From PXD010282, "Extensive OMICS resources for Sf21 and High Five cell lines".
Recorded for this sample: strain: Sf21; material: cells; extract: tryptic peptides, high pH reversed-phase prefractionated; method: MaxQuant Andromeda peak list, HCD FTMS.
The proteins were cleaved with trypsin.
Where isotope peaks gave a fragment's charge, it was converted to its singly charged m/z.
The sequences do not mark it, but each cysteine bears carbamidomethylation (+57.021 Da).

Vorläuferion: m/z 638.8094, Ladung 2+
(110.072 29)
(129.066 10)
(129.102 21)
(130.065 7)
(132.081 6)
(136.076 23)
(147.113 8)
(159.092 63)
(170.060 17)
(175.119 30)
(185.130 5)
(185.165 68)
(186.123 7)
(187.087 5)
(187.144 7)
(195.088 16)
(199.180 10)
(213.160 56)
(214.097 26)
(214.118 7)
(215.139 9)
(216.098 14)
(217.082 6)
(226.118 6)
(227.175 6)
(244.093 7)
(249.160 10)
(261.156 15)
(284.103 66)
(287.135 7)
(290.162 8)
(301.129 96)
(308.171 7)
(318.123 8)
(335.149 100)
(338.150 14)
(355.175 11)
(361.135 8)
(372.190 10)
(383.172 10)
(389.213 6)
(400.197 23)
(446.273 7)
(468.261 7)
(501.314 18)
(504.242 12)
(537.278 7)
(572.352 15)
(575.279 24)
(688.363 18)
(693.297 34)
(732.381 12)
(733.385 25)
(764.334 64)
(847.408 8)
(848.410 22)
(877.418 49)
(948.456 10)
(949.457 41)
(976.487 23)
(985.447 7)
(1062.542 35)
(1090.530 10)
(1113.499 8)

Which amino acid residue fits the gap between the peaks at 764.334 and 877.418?
Here the gap is 113.084, a match for leucine or isoleucine (L/I) with its residue mass of 113.084.

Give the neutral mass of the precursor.
Evaluating 2 × (m/z − 1.00728) gives 1275.604 Da.

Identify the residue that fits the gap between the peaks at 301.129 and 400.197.
The match is valine (V): gap 99.068, residue mass 99.068.

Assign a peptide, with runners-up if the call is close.
WNVIAGSVDCR
Confidence in the match: secure, 99%

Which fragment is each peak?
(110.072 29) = ?
(129.066 10) = internal AG
(129.102 21) = ?
(130.065 7) = ?
(132.081 6) = ?
(136.076 23) = ?
(147.113 8) = ?
(159.092 63) = W immonium
(170.060 17) = ?
(175.119 30) = y1
(185.130 5) = internal IA
(185.165 68) = internal VI-CO
(186.123 7) = internal NV-CO
(187.087 5) = ?
(187.144 7) = ?
(195.088 16) = ?
(199.180 10) = ?
(213.160 56) = internal VI
(214.097 26) = ?
(214.118 7) = internal NV
(215.139 9) = ?
(216.098 14) = internal AGS
(217.082 6) = ?
(226.118 6) = ?
(227.175 6) = ?
(244.093 7) = ?
(249.160 10) = ?
(261.156 15) = ?
(284.103 66) = b2-NH3
(287.135 7) = ?
(290.162 8) = ?
(301.129 96) = b2
(308.171 7) = ?
(318.123 8) = y2-NH3
(335.149 100) = y2
(338.150 14) = y6-H2O^2
(355.175 11) = ?
(361.135 8) = ?
(372.190 10) = ?
(383.172 10) = b3-NH3
(389.213 6) = ?
(400.197 23) = b3
(446.273 7) = ?
(468.261 7) = ?
(501.314 18) = ?
(504.242 12) = ?
(537.278 7) = ?
(572.352 15) = ?
(575.279 24) = ?
(688.363 18) = ?
(693.297 34) = y6
(732.381 12) = ?
(733.385 25) = ?
(764.334 64) = y7
(847.408 8) = ?
(848.410 22) = ?
(877.418 49) = y8
(948.456 10) = ?
(949.457 41) = ?
(976.487 23) = y9
(985.447 7) = ?
(1062.542 35) = ?
(1090.530 10) = y10
(1113.499 8) = ?